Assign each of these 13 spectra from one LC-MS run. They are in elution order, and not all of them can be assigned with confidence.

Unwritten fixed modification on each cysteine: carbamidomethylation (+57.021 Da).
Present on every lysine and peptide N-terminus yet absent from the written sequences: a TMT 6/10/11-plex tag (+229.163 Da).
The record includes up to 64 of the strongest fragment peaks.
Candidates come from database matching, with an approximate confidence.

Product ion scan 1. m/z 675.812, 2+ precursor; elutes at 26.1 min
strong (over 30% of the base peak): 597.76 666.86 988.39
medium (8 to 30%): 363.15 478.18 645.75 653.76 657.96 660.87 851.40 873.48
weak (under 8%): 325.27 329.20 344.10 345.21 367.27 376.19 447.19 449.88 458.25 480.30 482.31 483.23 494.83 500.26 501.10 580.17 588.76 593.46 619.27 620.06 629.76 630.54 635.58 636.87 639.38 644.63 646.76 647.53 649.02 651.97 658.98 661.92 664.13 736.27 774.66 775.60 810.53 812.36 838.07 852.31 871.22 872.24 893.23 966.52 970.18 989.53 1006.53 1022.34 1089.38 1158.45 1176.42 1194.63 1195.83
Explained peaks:
y3 363.15
y4 478.18
b1 329.20
b2 480.30
b5 873.48
b6 988.39
y3-H2O 345.21
b8-H2O 1158.45
prec-H2O^2 666.86
b6 isotope 989.53
Leading candidate: VEFMDDTSR with a sodium ion in place of a proton (+21.982 Da); the site is not settled, probability 0.90
Precursor neutral mass: 1349.609 Da

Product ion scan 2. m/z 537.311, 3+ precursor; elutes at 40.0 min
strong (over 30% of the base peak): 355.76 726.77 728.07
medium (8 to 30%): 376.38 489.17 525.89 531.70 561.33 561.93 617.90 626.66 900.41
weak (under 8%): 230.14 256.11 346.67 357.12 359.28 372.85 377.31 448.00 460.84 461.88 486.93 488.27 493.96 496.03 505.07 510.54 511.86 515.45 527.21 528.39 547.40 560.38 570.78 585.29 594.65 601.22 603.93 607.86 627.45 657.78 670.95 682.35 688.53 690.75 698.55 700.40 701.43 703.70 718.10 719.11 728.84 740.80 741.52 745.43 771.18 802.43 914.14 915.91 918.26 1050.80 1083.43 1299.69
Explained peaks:
y1 376.38
y2 489.17
y3 560.38
y4 688.53
y8^2 561.93
y9^2 626.66
b2 488.27
b3 601.22
b4 700.40
b6^2 461.88
b7^2 525.89
b8^2 561.33
prec-H2O^3 531.70
b4 isotope 701.43
Leading candidate: EELVAEQALK with a sodium ion in place of a proton (+21.982 Da); the site is not settled, probability 0.45 or EELVAEQAIK plus a sodium ion in place of a proton (+21.982 Da), site not determined, probability 0.45
Leucine and isoleucine cannot be told apart here.
Precursor neutral mass: 1608.911 Da

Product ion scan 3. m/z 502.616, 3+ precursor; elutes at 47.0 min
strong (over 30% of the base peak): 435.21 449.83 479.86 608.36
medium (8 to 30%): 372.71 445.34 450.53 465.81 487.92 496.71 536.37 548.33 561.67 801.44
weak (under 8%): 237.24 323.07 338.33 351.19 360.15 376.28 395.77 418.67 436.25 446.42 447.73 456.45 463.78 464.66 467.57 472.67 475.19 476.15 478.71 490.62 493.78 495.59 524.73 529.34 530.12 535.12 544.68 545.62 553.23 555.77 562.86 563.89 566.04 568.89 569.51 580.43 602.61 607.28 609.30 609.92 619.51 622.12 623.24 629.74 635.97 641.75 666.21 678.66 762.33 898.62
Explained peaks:
y3 435.21
y4 548.33
y7 801.44
y8 898.62
y8^2 449.83
b3 445.34
b4 608.36
b6 762.33
b8^2 479.86
b9^2 536.37
y6^2 or b6-H2O^2 372.71
prec-H2O^3 496.71
y3 isotope 436.25
b3 isotope 446.42
b4 isotope 609.30
Leading candidate: SAGYPGT(-h2o)LIPYR, probability 0.80
Precursor neutral mass: 1504.826 Da

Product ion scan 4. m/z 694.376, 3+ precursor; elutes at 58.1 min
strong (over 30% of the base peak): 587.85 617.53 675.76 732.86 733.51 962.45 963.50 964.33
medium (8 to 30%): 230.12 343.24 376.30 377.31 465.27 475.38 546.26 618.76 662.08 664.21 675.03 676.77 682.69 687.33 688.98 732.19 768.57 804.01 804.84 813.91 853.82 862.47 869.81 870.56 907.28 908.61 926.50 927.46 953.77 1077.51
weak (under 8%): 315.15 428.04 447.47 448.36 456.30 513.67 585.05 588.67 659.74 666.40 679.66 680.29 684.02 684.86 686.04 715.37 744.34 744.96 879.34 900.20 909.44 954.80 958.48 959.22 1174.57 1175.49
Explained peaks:
y1 376.30
y2 475.38
y3 546.26
y4 617.53
y8 1077.51
y9 1174.57
y9^2 587.85
y13^2 869.81
b1 343.24
b2 456.30
b4 744.34
b9^2 664.21
b10^2 732.86
b11^2 768.57
b12^2 804.01
b13^2 853.82
a1 315.15
y9 isotope 1175.49
Leading candidate: LLQCYPPPEDAAVK with a sodium ion in place of a proton (+21.982 Da) (unlocalised), probability 0.90
Precursor neutral mass: 2080.106 Da

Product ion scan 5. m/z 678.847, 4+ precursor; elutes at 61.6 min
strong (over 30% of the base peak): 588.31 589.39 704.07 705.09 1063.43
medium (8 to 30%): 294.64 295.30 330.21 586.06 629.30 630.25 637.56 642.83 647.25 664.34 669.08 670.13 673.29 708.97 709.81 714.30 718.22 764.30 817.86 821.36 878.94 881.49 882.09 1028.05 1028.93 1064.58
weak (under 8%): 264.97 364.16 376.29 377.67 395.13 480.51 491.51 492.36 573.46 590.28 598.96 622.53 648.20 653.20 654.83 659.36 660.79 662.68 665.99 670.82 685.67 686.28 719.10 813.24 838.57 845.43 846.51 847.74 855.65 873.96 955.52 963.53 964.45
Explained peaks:
y1 376.29
y3 588.31
y3^2 294.64
y4 659.36
y4^2 330.21
y9^2 664.34
y11^2 764.30
y12^2 821.36
b5 714.30
b6 845.43
b10^2 629.30
b13^2 817.86
b14^2 881.49
b17^2 1063.43
y3 isotope 589.39
b6 isotope 846.51
Leading candidate: TLAQAMLNNAQPEQYEAPDK and a sodium ion in place of a proton (+21.982 Da), position not fixed by the fragments, probability 0.90
Precursor neutral mass: 2711.359 Da

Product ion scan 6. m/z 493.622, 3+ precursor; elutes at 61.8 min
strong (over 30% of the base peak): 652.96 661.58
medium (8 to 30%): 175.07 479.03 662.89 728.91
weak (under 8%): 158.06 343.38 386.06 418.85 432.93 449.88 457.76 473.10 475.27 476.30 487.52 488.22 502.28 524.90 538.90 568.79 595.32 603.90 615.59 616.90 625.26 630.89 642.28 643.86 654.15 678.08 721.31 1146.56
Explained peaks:
y1 175.07
b10^2 652.96
y6-NH3 721.31
b10-H2O^2 643.86
Leading candidate: LNQGVTLVLDR and a sodium ion in place of a proton (+21.982 Da), position not fixed by the fragments, probability 0.40
Precursor neutral mass: 1477.844 Da

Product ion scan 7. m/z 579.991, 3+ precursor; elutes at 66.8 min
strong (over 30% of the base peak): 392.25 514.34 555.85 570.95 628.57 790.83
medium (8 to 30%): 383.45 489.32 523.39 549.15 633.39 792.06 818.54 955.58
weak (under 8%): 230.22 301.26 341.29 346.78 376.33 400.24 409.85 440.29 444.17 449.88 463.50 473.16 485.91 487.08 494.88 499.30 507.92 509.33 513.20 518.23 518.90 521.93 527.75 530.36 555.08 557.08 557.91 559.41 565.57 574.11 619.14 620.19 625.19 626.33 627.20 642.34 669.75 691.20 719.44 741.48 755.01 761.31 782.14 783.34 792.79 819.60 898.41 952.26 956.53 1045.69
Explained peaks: none made
Leading candidate: unassigned
Precursor neutral mass: 1736.951 Da

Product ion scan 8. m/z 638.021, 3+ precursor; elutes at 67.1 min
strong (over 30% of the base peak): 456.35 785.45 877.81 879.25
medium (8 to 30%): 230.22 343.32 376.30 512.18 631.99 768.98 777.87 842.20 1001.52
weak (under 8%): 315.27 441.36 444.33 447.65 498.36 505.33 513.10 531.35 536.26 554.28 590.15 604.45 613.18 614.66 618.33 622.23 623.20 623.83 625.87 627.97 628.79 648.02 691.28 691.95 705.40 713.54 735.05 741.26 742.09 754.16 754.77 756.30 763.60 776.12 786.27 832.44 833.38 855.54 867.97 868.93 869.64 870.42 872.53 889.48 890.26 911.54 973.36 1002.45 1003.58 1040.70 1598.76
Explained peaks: none made
Leading candidate: unidentified
Precursor neutral mass: 1911.041 Da

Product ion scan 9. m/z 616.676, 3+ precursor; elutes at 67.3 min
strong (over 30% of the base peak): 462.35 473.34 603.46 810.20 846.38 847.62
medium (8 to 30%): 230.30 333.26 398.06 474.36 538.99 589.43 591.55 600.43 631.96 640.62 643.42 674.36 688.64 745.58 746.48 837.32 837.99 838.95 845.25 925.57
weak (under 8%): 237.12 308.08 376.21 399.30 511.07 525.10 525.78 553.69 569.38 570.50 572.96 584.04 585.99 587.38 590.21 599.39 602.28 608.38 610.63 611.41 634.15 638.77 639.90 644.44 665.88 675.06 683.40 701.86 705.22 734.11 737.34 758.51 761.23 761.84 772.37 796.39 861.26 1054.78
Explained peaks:
y1 376.21
y2 473.34
y4 643.42
y5 772.37
y6^2 462.35
y9^2 640.62
b4 683.40
b5 796.39
b6 925.57
b7^2 538.99
b8^2 603.46
b10^2 688.64
y2 isotope 474.36
y4 isotope 644.44
Leading candidate: PLENLEEEGLPK + a sodium ion in place of a proton (+21.982 Da) (site open), probability 0.90
Precursor neutral mass: 1847.006 Da

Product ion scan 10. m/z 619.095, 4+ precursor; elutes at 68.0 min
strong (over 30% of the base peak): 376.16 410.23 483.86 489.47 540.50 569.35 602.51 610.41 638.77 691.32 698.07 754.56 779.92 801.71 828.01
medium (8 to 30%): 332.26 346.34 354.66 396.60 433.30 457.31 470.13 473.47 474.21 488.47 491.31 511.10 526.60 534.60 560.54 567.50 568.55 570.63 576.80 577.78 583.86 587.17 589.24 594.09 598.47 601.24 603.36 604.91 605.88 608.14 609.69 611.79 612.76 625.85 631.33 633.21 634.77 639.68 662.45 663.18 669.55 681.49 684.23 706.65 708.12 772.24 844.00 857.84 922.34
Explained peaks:
y1 376.16
y2 489.47
y3 560.54
y4 631.33
y9^2 611.79
y10^2 669.55
y11^2 698.07
y12^2 754.56
y13^2 828.01
b3 457.31
b5 691.32
b5^2 346.34
b6^2 410.23
b7^2 483.86
b8^2 540.50
b13^2 801.71
Leading candidate: AVGPHQFLGDQEAIQAAIK plus a sodium ion in place of a proton (+21.982 Da), site not determined, probability 0.90
Precursor neutral mass: 2472.351 Da

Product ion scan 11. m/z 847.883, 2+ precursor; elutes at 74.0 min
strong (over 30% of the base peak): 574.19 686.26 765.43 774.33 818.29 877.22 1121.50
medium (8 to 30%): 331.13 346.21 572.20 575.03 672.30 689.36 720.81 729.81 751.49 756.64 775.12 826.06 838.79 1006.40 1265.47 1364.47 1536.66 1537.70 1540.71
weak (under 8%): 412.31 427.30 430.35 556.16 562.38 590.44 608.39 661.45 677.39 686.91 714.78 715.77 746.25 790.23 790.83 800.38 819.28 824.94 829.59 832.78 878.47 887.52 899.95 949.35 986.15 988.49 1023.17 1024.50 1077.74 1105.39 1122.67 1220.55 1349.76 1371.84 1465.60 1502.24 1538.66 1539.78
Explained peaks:
y5 574.19
y7 746.25
y8 877.22
y10 1105.39
y11 1265.47
y12 1364.47
b1 331.13
b2 430.35
b4 689.36
b5 818.29
b6 949.35
b8 1121.50
b9 1220.55
y5-H2O 556.16
b2-H2O 412.31
b3-H2O 572.20
b4-NH3 672.30
b5-H2O 800.38
b7-H2O 988.49
a3 562.38
a4 661.45
b7 or y9 1006.40
prec-H2O^2 838.79
y5 isotope 575.03
b5 isotope 819.28
b8 isotope 1122.67
Leading candidate: TVCVEMGDVESAF and a sodium ion in place of a proton (+21.982 Da), position not fixed by the fragments, probability 0.90
Precursor neutral mass: 1693.751 Da

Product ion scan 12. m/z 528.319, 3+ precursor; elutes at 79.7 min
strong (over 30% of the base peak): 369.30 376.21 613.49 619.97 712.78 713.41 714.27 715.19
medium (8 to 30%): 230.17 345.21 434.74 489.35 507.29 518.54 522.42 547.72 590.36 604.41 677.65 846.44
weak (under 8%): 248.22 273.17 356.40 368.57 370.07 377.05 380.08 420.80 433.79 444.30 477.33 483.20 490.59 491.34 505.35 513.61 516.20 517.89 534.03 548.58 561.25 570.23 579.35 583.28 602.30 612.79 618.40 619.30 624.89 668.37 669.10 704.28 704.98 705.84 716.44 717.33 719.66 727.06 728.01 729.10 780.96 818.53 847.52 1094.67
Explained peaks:
y1 376.21
y2 489.35
y3 602.30
y4 715.19
y5^2 433.79
y8^2 570.23
y9^2 619.97
b1 345.21
b2 444.30
b4 618.40
b5 717.33
b6^2 434.74
b7^2 491.34
b8 1094.67
b8^2 547.72
b9^2 604.41
a4 590.36
prec-H2O^3 522.42
y1 isotope 377.05
b4 isotope 619.30
Leading candidate: DVSSVELLLK with a sodium ion in place of a proton (+21.982 Da) (unlocalised), probability 0.90
Precursor neutral mass: 1581.935 Da

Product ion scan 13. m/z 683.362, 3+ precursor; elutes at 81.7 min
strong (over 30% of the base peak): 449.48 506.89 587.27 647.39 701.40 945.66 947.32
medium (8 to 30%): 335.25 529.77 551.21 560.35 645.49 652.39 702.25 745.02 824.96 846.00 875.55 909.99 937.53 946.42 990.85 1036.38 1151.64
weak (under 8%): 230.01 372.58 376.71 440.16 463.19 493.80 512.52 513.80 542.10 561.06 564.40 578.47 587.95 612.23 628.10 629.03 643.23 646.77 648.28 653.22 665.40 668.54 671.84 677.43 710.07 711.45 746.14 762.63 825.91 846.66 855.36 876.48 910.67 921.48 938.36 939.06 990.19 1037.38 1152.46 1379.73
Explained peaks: none made
Leading candidate: unknown
Precursor neutral mass: 2047.064 Da

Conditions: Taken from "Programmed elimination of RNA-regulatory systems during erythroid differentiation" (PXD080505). Species in the dataset: Homo sapiens and Mus musculus. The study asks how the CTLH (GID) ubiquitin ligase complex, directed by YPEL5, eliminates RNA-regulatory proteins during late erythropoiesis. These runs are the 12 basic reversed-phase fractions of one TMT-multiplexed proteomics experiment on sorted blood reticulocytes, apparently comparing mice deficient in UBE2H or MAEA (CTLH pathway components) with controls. Conditions of this sample: material: sorted blood reticulocytes; method: TMT multiplexed, SPS-MS3 with FAIMS; fraction: BPRP fraction 09. The proteins underwent trypsin digestion. The experiment used CID for fragmentation. Low-resolution MS/MS; allow 0.5 m/z on fragment masses.